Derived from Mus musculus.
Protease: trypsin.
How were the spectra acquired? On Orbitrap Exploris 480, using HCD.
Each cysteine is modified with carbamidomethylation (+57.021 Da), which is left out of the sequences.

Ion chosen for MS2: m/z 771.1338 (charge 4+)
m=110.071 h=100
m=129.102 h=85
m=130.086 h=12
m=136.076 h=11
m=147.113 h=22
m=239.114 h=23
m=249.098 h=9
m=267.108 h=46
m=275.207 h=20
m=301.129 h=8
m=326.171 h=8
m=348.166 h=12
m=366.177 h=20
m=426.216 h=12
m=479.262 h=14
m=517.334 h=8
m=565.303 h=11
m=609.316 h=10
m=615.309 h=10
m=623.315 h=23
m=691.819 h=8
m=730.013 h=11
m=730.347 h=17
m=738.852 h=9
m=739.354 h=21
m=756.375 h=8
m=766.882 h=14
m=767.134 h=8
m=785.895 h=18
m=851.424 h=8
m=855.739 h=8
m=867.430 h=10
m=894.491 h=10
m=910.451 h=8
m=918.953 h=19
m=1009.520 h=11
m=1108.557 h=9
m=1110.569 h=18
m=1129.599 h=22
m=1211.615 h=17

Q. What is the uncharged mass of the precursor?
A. Result 3080.506 Da; calc: (m/z − 1.00728) × 4.

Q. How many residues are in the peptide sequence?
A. It has 26 residues.

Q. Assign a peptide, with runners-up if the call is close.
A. HEVLKEN[Deamidated]GVTHPIDYHTTDYVDEIKK
Assignment confidence: fairly confident, 95%

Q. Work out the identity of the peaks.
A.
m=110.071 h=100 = Imm-H
m=129.102 h=85 = y1-H2O
m=130.086 h=12 = y1-NH3
m=136.076 h=11 = Imm-Y
m=147.113 h=22 = y1
m=239.114 h=23 = a2
m=249.098 h=9 = b2-H2O
m=267.108 h=46 = b2
m=275.207 h=20 = y2
m=301.129 h=8 = internal YH
m=326.171 h=8 = internal PID
m=348.166 h=12 = b3-H2O
m=366.177 h=20 = b3
m=426.216 h=12 = b7++
m=479.262 h=14 = b4
m=517.334 h=8 = y4
m=565.303 h=11 = n/a
m=609.316 h=10 = n/a
m=615.309 h=10 = n/a
m=623.315 h=23 = b11++
m=691.819 h=8 = n/a
m=730.013 h=11 = b19+++
m=730.347 h=17 = b19+++ iso1
m=738.852 h=9 = n/a
m=739.354 h=21 = n/a
m=756.375 h=8 = y12++
m=766.882 h=14 = precursor-NH3++++
m=767.134 h=8 = precursor-NH3++++ iso1
m=785.895 h=18 = b14++
m=851.424 h=8 = b7
m=855.739 h=8 = b22+++
m=867.430 h=10 = b15++
m=894.491 h=10 = y7
m=910.451 h=8 = n/a
m=918.953 h=19 = y15++
m=1009.520 h=11 = y8
m=1108.557 h=9 = b10
m=1110.569 h=18 = y9
m=1129.599 h=22 = n/a
m=1211.615 h=17 = y10